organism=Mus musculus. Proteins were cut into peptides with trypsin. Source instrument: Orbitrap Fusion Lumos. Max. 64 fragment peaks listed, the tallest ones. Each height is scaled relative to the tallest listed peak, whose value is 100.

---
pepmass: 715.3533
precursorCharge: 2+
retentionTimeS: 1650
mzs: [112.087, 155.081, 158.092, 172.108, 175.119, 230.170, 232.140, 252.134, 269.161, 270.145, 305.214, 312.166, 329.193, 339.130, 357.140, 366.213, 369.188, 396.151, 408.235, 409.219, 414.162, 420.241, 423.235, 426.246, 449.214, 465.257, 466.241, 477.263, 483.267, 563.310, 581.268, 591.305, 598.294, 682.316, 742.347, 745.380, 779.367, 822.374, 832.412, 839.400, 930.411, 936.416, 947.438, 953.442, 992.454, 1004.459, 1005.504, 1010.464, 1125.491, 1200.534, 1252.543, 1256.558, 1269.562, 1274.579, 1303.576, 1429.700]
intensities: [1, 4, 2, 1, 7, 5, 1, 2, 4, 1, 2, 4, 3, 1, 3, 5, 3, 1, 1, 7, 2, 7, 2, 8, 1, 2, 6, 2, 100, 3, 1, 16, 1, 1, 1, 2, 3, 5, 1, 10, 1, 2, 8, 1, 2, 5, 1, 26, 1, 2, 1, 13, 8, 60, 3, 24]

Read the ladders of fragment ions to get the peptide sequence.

The precursor appears at m/z 715.3533 with charge 2+; its neutral mass is 1428.692 Da.

From a start of water plus a proton (19.018), the y ions read from the C-terminal end:
y1 175.119: +156.101 = R
y2 232.140: +57.021 = G
y3 329.193: +97.053 = P
y4 426.246: +97.053 = P
y5 483.267: +57.021 = G
y6 598.294: +115.027 = D
y8 742.347: +144.053 = maybe G + S; order not shown
y9 839.400: +97.053 = P
y10 953.442: +114.042 = N
y11 1010.464: +57.022 = G
Remainder from the last y ion to MH+: 419.24 = D with the terminal +304.21

b ladder, read from the N-terminal end, beginning with a proton (1.007):
b1 420.241: +419.234 = D with the terminal +304.21
b2 477.263: +57.022 = G
b3 591.305: +114.042 = N
b5 745.380: +154.075 = maybe G + P; order not shown
b6 832.412: +87.032 = S
b7 947.438: +115.026 = D
b8 1004.459: +57.021 = G

b 745.380 plus y 742.347 differs from the neutral mass plus two protons by 57.02 = G

Calculated mass 1428.692 Da; matched peptide (+304.21)-DGNPGSDGPPGR.

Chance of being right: 0.99
Interpreted peaks:
- imm R-NH3, 112.09
- internal PG, 155.08
- y1-NH3, 158.09
- y1, 175.12
- y2, 232.14
- internal GPP, 252.13
- cleaved tag, 305.21
- y3-NH3, 312.17
- y3, 329.19
- internal PGSD, 357.14
- y4-H2O, 408.24
- y4-NH3, 409.22
- internal PGSDG, 414.16
- b1, 420.24
- y4, 426.25
- y5-NH3, 466.24
- b2, 477.26
- y5, 483.27
- a3, 563.31
- y6-NH3, 581.27
- b3, 591.31
- y6, 598.29
- y8, 742.35
- b5, 745.38
- y9-NH3, 822.37
- b6, 832.41
- y9, 839.40
- b7-NH3, 930.41
- y10-NH3, 936.42
- b7, 947.44
- y10, 953.44
- y11-H2O, 992.45
- b8, 1004.46
- y11, 1010.46
- p, 1429.70